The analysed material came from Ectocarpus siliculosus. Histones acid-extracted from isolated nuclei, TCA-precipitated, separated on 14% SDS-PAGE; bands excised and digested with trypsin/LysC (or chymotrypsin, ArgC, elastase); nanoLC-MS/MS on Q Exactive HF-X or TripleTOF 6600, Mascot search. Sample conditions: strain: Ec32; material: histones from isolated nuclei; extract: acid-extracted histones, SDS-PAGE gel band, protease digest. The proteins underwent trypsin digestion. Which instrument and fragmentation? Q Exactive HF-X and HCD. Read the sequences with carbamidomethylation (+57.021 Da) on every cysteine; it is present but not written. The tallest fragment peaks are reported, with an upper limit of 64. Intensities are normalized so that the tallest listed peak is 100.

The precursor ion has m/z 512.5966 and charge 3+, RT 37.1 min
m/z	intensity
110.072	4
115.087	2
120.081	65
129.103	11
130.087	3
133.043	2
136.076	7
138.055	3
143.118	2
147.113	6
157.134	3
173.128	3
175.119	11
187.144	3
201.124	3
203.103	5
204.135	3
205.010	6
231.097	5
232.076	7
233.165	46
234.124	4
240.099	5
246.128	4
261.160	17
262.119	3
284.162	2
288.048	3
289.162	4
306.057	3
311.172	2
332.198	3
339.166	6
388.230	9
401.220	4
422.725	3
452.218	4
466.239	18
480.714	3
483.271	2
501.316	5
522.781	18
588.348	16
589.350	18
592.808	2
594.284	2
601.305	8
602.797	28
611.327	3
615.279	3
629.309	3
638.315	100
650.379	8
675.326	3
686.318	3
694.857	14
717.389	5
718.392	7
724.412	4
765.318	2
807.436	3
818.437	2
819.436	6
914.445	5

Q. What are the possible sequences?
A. FLACISSRPGQSGR [very strong]

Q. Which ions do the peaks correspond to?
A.
immonium F	120.081
immonium C(cam)	133.043
int IS-CO	173.128
y1	175.119
int IS	201.124
int AC	232.076
a2	233.165
b2	261.160
b3	332.198
y8++	422.725
y9++	466.239
y10++	522.781
y11-NH3++	594.284
y6	601.305
y11++	602.797
y12-H2O++	629.309
y12++	638.315
y13++	694.857
y9-NH3	914.445